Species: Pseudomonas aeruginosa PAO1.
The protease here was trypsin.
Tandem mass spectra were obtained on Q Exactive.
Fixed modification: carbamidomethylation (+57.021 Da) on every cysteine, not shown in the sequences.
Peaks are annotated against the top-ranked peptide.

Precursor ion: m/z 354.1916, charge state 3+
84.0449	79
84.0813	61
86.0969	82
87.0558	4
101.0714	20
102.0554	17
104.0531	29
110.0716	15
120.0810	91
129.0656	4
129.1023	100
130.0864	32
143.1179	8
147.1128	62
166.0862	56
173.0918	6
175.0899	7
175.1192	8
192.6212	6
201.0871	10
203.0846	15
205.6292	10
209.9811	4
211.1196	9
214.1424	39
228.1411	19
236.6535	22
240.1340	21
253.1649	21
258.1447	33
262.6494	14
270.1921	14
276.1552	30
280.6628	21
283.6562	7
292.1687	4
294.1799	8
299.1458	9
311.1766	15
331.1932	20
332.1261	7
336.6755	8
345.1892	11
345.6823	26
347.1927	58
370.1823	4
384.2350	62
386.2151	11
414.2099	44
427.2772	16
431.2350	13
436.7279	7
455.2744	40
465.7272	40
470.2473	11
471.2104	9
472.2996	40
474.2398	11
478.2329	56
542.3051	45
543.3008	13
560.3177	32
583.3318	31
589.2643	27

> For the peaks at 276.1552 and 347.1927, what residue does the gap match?
The distance between the peaks is 71.0375, which fits the residue mass of alanine (A), 71.0371.

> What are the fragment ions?
147.11: y1 +K, 276.16: y2 +E, 347.19: y3 +A, 478.23: y4 +M, 474.24: y8^2, 270.19: b2 +IR, 384.24: b3 +N, 192.62: b3^2, 455.27: b4 +A, 228.14: b4^2, 583.33: b5 +Q, 292.17: b5^2, 129.10: y1-H2O, 130.09: y1-NH3, 258.14: y2-H2O, 589.26: y5-NH3, 465.73: y8-NH3^2, 253.16: b2-NH3, 283.66: b5-NH3^2, 427.28: a4, 173.09: int(AE-CO), 175.09: int(MA-CO), 201.09: int(AE), 203.08: int(MA), 332.13: int(MAE), 470.25: int(RNAQ), 84.04: Imm-E-H2O, 84.08: Imm-K-NH3, 86.10: Imm-L/I, 87.06: Imm-N, 101.07: Imm-Q, 102.06: Imm-E, 104.05: Imm-M

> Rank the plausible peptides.
IRNAQMAEK (almost certain, 99%)

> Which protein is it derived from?
Small ribosomal subunit protein uS8 (rpsH, Q9HWE9), residues 14 to 22.